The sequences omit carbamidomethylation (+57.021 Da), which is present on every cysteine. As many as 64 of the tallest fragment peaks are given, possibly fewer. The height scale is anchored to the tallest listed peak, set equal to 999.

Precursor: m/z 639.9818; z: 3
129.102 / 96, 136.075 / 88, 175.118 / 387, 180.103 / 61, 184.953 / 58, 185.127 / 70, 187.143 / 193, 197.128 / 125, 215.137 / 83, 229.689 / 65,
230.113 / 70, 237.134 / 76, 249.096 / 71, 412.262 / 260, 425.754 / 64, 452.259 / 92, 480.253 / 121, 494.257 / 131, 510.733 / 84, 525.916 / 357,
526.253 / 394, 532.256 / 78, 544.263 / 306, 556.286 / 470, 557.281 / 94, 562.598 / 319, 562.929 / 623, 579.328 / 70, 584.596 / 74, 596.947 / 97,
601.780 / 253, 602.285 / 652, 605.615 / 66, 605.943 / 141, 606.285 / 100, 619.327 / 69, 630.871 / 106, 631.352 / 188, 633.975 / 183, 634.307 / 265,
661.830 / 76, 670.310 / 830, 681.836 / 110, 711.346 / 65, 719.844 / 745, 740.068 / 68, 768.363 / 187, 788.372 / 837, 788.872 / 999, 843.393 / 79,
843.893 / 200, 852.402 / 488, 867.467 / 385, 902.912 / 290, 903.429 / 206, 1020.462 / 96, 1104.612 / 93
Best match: LTQHVHDRYPDFSFR - 0.99
Formula: C87H124N26O24
Matched intensity: 68%
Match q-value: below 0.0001
Protein: glutamine--fructose-6-phosphate transaminase (isomerizing) (gfat-2, Q19699)
Protein positions: 154-168
Precursor neutral mass: 1916.924 Da
Annotated peaks: immonium Y 136.075, y1 175.118, a2 187.143, b2-H2O 197.128, b2 215.137, internal TQ 230.113, internal HV 237.134, a4 452.259, b4 480.253, b8++ 494.257, y12+++ 525.916, y12+++ isotope 526.253, y8++ 544.263, y4 556.286, b5 579.328, y9++ 601.780, y14+++ 602.285, p-H2O+++ 633.975, p-NH3+++ 634.307, y10++ 670.310, y11++ 719.844, y6 768.363, y12++ 788.372, y12++ isotope 788.872, y13-H2O++ 843.393, y13-NH3++ 843.893, y13++ 852.402

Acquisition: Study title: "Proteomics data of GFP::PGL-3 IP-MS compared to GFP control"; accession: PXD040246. Species sampled: Caenorhabditis elegans. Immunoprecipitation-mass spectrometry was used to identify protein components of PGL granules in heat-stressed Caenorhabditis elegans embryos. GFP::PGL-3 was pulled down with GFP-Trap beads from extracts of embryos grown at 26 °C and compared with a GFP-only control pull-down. Sample details: material: embryos; treatment: heat stress (26 °C); extract: GFP-Trap immunoprecipitation. Proteolytic enzyme: trypsin. Mass spectrometer: Orbitrap Exploris 480. Fragmentation method: HCD.